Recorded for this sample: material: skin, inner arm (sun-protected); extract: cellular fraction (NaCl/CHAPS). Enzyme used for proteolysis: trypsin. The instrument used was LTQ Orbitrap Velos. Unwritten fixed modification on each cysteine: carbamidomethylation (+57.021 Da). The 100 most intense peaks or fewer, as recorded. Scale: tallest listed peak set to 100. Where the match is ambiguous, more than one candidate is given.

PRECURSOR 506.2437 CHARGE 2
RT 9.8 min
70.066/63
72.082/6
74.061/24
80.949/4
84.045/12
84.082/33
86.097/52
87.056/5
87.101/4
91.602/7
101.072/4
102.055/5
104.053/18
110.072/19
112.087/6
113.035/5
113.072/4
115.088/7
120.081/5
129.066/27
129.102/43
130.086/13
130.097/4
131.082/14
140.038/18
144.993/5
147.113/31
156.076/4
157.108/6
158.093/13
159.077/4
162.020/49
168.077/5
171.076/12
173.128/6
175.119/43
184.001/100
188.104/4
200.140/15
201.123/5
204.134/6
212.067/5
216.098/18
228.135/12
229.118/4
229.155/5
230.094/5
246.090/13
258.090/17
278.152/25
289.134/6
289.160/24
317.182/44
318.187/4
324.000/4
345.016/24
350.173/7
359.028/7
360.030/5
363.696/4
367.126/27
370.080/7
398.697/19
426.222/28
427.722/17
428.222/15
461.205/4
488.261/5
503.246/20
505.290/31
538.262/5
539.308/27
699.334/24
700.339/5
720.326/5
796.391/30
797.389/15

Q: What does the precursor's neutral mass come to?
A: Take the m/z, subtract 1.00728, multiply what remains by 2, and you get 1010.473 Da.

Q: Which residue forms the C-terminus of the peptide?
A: Arginine (R).

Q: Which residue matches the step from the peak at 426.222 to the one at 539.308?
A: The difference is 113.086, which corresponds to leucine or isoleucine (L/I), residue mass 113.084.

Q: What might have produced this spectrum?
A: TNPCLHGGR
Confidence: confident

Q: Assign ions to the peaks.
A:
immonium P	70.066
immonium L/I	86.097
y1	175.119
y7	796.391
y4	426.222
y5	539.308
y3	289.160
a1	74.061
y6	699.334
y7++	398.697
immonium H	110.072
b2	216.098
y7 iso1	797.389
y1-NH3	158.093
y6++	350.173
immonium R-NH3	112.087
y1-H2O	157.108
immonium N	87.056
y6 iso1	700.339
immonium L/I iso1	87.101
a2	188.104

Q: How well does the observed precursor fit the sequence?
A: The error is +1.2 ppm relative to the theoretical m/z of 506.2431.

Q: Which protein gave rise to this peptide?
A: Coagulation factor XII (F12, P00748), residues 180 to 188.

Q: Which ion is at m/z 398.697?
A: The ion observed at m/z 398.697 is y7++. It represents the last 7 residues (PCLHGGR), charge 2+.